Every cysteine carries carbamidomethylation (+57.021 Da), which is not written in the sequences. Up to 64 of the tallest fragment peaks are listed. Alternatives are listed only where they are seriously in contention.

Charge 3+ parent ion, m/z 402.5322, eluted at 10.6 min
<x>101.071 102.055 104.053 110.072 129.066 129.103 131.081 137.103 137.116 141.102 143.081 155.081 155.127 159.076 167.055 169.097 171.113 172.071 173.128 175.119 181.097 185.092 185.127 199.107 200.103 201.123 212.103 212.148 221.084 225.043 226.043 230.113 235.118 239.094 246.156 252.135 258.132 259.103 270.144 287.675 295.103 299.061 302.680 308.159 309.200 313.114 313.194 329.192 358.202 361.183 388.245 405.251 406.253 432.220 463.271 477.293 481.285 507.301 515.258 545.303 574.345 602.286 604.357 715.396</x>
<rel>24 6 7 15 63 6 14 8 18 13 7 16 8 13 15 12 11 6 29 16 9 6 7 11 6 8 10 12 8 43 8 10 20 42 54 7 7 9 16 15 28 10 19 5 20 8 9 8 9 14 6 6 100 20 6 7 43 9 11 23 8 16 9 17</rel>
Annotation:
mz,ion
155.127,y1 +K[+8.0142]
212.148,y2 +G
313.194,y3 +T
481.285,y5 +PA
715.396,y7 +PH
358.202,y7 2+
159.076,b2 +TG
137.116,y1-H2O
463.271,y5-H2O
515.258,y10-H2O 2+
131.081,a2
104.053,immonium M
110.072,immonium H
Match: TGNSMPHPATGK[+8.0142], probability 0.99
Modified residues: a heavy SILAC label on K12
Chemical formula: C43[13C]6H80N14[15N]2O17S
Calculated mass: 1204.5750 Da
Precursor error: -0.2 ppm
Intensity explained: 18%
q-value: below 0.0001
Organism: Homo sapiens
Measured neutral mass: 1204.575 Da
Residues whose order the peaks leave open: T1-G2, N3-M5, P6-H7, P8-A9

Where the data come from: The sample material stems from Homo sapiens. The sample: strain: HEK293T; material: nuclear extract pull-down; extract: mononucleosome pull-down, in-gel digest; bait: H2AK119ub1 mononucleosome and unmodified H2A mononucleosome mixed. The peptides come from proteins digested with trypsin. Fragment spectra were generated by HCD and measured on Q Exactive.